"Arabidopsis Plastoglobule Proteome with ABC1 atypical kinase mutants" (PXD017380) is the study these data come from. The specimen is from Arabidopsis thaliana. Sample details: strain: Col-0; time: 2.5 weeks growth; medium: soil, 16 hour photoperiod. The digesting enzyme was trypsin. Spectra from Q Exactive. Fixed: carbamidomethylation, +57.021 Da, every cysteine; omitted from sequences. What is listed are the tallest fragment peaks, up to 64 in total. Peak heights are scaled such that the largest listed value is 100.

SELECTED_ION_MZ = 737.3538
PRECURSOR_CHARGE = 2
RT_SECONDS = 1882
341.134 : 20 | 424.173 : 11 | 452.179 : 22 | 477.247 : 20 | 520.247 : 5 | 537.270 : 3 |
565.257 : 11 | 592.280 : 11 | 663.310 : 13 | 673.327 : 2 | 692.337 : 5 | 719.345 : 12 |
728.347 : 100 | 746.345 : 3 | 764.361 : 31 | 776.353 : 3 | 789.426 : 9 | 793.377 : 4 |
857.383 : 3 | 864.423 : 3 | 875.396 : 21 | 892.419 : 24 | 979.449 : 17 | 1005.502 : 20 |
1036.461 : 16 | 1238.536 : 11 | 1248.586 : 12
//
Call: QPDQLQTADGW[Oxidation]AK
Est. probability: 0.70
Precursor neutral mass: 1472.693 Da
Fragment ions:
mz,ion
728.347,prec-H2O^2+
764.361,y7
892.419,y8
452.179,b4-NH3
875.396,y8-NH3
477.247,y4
1005.502,y9
979.449,b9-H2O
1036.461,b10-H2O
663.310,y6
1248.586,y11
565.257,b5-NH3
1238.536,b11-H2O
592.280,y5
692.337,b6-H2O
793.377,b7-H2O
864.423,b8-H2O
746.345,y7-H2O
673.327,y12^2+